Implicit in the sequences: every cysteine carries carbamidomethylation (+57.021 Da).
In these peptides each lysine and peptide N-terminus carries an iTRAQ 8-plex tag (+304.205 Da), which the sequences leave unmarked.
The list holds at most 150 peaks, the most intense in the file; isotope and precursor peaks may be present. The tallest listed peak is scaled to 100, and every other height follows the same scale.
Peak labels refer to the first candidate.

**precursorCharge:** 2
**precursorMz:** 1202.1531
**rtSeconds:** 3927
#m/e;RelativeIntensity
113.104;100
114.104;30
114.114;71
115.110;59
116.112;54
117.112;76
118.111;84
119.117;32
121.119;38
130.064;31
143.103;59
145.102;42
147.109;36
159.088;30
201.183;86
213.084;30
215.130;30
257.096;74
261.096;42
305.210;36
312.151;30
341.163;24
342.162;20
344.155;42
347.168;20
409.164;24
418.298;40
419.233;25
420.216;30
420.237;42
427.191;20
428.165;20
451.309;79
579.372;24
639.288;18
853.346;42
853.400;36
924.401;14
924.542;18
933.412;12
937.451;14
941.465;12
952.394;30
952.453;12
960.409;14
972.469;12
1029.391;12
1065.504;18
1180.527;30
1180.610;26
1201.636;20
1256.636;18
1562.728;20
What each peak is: tag reporter at 113.104; tag reporter at 118.111; y1 at 451.309; tag reporter at 117.112; tag reporter at 114.114; tag reporter at 115.110; tag reporter at 116.112; b1 at 420.237; b5 at 853.346; tag reporter at 121.119; tag ion at 305.210; tag reporter at 119.117; imm. W at 159.088; tag reporter at 114.104; b8 at 1180.527; y2 at 579.372; b11-H2O at 1562.728; y5 at 924.542; b7 at 1065.504
Peptide: DCGTDVLDLWTLMQK
Confidence: 0.90
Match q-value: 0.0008; Protein: Isoamyl acetate-hydrolyzing esterase 1 homolog (Iah1, Q711G3); Taxon: Rattus norvegicus; Observed mass: 2402.292 Da; Residues the ladder does not order: C2-D5, V6-L7, L9-W10, T11-M13

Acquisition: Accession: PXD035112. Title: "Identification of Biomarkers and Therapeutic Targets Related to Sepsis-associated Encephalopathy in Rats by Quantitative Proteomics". Species of origin: Rattus norvegicus. The study looks for brain proteins altered in sepsis-associated encephalopathy in a rat model. Rats got cecal ligation and puncture (CLP) or sham surgery, whole brains were taken 24 h later, and pooled brain lysates from both groups were compared by isobaric-labelled quantitative proteomics. Conditions of this sample: strain: Sprague-Dawley; material: whole brain tissue; time: 24 h after surgery; mixed groups: cecal ligation and puncture sepsis and sham surgery. Proteins were cut into peptides with trypsin. Mass spectrometer used: TripleTOF 5600.